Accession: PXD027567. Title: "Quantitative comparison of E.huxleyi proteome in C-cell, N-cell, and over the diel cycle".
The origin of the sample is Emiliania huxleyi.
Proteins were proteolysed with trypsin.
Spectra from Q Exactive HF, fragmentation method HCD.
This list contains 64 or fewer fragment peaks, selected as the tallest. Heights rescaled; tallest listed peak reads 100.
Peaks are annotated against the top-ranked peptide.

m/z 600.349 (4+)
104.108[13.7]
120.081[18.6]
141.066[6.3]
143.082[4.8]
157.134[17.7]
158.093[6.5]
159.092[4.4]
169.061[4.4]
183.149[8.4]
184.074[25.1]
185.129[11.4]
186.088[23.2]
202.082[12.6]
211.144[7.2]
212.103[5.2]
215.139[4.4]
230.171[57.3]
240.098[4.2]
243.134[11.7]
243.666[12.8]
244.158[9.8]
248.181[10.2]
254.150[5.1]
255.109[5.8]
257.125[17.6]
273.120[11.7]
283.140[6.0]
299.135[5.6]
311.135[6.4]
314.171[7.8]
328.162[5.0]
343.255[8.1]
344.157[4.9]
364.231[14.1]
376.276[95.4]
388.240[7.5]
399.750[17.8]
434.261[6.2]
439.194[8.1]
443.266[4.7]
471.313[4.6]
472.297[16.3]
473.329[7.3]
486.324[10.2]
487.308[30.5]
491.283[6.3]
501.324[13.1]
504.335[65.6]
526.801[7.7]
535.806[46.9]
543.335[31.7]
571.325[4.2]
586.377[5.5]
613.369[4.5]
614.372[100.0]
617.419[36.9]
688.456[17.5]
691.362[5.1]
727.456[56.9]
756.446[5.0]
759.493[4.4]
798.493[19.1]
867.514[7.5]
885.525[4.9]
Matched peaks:
| m/z | ion |
|---|---|
| 143.082 | AA internal |
| 157.134 | AL-CO internal |
| 158.093 | NA-CO internal |
| 184.074 | SN-H2O internal |
| 185.129 | AL internal |
| 186.088 | NA internal |
| 202.082 | SN internal |
| 215.139 | LE-CO internal |
| 230.171 | tag ion |
| 243.134 | LE internal |
| 244.158 | y2-NH3++ |
| 255.109 | ASN-H2O internal |
| 257.125 | NAA internal |
| 273.120 | ASN internal |
| 314.171 | ALE internal |
| 328.162 | AANA internal |
| 343.255 | b1 |
| 344.157 | ASNA internal |
| 376.276 | y1 |
| 472.297 | b2 |
| 486.324 | y2-H2O |
| 487.308 | y2-NH3 |
| 504.335 | y2 |
| 543.335 | b3 |
| 586.377 | a4 |
| 614.372 | b4 |
| 617.419 | y3 |
| 688.456 | y4 |
| 727.456 | b5 |
| 759.493 | y5 |
| 798.493 | b6 |
| 867.514 | b7-H2O |
| 885.525 | b7 |
Best hit: [+229.1629]-LEAALASNAALEAANAALQK[+229.1629] (99%)
Mods: a TMT 6/10/11-plex tag on the N-terminus and a TMT 6/10/11-plex tag on K20
Bond coverage: 12 of 19
Order not fixed by the main ion series: N8-N15